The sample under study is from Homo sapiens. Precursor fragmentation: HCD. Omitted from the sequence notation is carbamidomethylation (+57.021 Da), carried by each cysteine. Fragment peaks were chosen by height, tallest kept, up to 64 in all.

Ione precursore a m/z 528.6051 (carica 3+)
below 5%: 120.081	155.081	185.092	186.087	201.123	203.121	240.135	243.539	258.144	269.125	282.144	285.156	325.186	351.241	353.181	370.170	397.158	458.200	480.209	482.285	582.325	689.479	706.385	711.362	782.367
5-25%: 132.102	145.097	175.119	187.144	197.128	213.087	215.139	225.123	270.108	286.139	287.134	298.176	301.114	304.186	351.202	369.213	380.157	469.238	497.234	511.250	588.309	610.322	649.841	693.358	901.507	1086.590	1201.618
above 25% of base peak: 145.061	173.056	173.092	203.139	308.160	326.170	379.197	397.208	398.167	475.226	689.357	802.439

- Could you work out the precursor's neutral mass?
  It comes to 1582.793 Da, via (m/z − 1.00728) × 3.

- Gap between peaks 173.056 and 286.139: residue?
  That is a gap of 113.083, so it matches leucine or isoleucine (L/I) (residue mass 113.084).

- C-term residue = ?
  Arginine (R).

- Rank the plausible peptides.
  [Carbamyl]-ELPDGQVITIGNER
Estimated confidence: 0.99

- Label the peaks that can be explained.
  326.170	internal LPD
173.056	b1+
689.357	y6+
475.226	y4+
398.167	internal PDGQ
145.061	a1+
802.439	y7+
497.234	internal PDGQV
588.309	y5+
287.134	y2-NH3+
901.507	y8+
610.322	internal PDGQVI
1086.590	y10+
175.119	y1+
270.108	internal PDG
1201.618	y11+
286.139	b2+
649.841	y12++
301.114	internal DGQ
480.209	b4-H2O+
458.200	y4-NH3+
258.144	a2+
285.156	internal GQV
782.367	b7+
706.385	y13++

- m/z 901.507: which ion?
  m/z 901.507: y8+, the last 8 residues (VITIGNER), charge 1+.

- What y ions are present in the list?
  y1, y4, y5, y6, y7, y8, y10, y11, y12 and y13.

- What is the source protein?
  Actin, cytoplasmic 2 (ACTG1, P63261), residues 241 to 254 (shared; other genes: 9).